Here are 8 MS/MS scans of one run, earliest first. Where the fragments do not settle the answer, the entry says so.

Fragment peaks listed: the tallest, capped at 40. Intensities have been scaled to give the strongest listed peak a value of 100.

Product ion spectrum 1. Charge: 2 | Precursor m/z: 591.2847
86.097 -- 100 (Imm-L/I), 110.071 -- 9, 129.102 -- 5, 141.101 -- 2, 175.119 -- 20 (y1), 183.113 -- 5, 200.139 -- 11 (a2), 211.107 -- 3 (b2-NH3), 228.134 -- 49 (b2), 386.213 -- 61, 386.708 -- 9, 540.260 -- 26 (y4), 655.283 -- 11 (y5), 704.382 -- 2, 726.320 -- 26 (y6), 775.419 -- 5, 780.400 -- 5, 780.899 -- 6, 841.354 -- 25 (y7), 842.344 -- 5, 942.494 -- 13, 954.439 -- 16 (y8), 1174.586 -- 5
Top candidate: INIDAN(deam)AMYR
Certainty: 99%
Modified residues: deamidation on N6
Molecular formula: C50H80N14O17S
Theoretical neutral mass: 1180.5547 Da
Protein match: Succinate--CoA ligase [ADP-forming] subunit beta (sucC, Q88FB2)

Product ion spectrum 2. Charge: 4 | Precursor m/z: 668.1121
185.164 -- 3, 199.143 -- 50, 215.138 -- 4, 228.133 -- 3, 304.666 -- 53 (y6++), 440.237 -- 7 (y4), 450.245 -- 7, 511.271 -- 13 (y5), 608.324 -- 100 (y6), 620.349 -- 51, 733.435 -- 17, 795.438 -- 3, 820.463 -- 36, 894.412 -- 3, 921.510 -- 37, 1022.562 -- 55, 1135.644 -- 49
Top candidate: KSILTVDKMVFVNLGEDGLPAAHGR picked at isotope +2
Certainty: 45%
Other contenders: KAILTVDKM(ox)VFVNLGEDGLPAAHGR picked at isotope +2 (10%); KSILTVDKMVFVN(deam)LGEDGLPAAHGR picked at isotope +1 (5%); something else (40%)

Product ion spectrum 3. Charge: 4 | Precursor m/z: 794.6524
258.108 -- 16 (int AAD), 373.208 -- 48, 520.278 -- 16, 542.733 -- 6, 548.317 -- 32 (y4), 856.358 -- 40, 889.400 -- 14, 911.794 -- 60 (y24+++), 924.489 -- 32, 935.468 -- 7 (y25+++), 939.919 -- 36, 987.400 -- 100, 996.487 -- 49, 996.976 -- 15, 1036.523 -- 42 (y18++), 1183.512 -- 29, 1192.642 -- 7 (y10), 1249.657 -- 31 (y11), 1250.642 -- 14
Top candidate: LAADAPLNEAHPETFYGKGPVGYIDYPRL picked at isotope +1
Certainty: 55%
Other contenders: something else (45%)

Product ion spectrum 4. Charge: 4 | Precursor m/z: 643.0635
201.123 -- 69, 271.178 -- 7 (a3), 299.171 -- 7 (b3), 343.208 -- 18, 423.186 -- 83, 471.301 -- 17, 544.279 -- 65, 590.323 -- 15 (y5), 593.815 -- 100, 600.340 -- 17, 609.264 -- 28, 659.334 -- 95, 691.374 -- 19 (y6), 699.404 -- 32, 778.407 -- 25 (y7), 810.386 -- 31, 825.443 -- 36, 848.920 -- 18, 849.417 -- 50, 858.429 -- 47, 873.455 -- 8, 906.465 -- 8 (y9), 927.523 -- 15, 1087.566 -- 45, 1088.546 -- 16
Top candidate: NAIREDLENYLAEMGASTSTNIR picked at isotope +1
Certainty: 55%
Other contenders: something else (45%)

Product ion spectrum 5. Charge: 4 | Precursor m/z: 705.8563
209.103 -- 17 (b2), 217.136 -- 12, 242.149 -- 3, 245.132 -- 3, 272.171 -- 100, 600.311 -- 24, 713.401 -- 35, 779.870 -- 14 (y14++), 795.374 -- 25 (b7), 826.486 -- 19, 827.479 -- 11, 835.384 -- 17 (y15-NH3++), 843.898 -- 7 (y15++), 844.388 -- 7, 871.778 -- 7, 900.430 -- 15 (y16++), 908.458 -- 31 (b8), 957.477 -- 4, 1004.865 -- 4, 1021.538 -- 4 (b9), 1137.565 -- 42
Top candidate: AHPEVFNLLLQVMDHGTLTDNN(deam)GRK
Certainty: 70%
Other contenders: AHPEVFNLLLQVMDHGTLTDN(deam)NGRK (15%); something else (15%)
Positional isomers that this scan does not fully resolve.
Protein match: ATP-dependent serine protease (clpA, Q88FS5)

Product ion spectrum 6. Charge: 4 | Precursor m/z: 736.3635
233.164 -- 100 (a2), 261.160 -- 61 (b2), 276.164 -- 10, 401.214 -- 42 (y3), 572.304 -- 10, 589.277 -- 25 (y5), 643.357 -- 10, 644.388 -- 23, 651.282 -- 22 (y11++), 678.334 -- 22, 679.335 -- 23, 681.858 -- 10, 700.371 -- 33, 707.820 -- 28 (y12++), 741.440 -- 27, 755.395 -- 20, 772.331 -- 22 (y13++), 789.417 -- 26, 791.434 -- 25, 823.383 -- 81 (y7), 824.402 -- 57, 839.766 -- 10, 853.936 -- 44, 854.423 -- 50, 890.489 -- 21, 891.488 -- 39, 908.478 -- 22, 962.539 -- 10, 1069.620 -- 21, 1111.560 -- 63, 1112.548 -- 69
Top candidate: FILPLVEATGADGIELNFGC(cam)PHGMPER picked at isotope +2
Certainty: 90%
Modified residues: carbamidomethylation on C20
Molecular formula: C131H202N34O39S2
Theoretical neutral mass: 2939.4310 Da
Protein match: dihydrouracil dehydrogenase (NAD(+)) (pydA, Q88FQ0)

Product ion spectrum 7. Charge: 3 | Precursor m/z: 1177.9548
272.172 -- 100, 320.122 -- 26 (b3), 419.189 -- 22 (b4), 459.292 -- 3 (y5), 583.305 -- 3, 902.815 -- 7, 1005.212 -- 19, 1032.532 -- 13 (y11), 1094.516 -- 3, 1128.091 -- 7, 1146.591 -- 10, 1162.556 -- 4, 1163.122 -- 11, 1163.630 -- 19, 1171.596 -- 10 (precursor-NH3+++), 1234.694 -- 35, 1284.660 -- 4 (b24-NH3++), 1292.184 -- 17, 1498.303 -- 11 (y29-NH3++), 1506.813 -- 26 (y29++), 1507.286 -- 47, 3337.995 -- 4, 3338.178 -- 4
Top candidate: GFDVVSGGTENHLFLLSLIKQEISGKDADAALGK picked at isotope +2
Certainty: 40%
Other contenders: GFDVVSGGTEN(deam)HLFLLSLIKQEISGKDADAALGK picked at isotope +1 (10%); GFDVVSGGTENHLFLLSLIKQ(deam)EISGKDADAALGK picked at isotope +1 (10%); something else (40%)
Either deamidation, or the instrument picked a heavier isotope.

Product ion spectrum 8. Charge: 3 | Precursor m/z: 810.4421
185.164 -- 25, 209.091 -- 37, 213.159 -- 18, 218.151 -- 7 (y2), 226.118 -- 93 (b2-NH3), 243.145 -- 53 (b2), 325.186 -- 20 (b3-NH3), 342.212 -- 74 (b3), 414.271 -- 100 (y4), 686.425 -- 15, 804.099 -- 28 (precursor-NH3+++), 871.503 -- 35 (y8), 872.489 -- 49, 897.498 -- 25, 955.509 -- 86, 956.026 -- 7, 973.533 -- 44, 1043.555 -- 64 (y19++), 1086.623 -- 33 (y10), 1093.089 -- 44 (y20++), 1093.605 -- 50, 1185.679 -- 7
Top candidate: NKVTEEEIAEVVSKWTGIPVAK picked at isotope +2
Certainty: 90%
Modified residues: none
Molecular formula: C109H179N27O35
Theoretical neutral mass: 2426.3057 Da
Protein match: Chaperone protein ClpB (clpB, Q88Q71)

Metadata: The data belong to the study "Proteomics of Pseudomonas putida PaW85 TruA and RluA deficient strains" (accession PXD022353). The sample was taken from Pseudomonas putida KT2440. The sample: strain: PaW85 (KT2440 isogenic); material: whole cells; genotype: truA deletion; medium: M9 glucose + casamino acids; time: mid-log phase. Protease: trypsin. Instrument for these spectra: LTQ Orbitrap XL.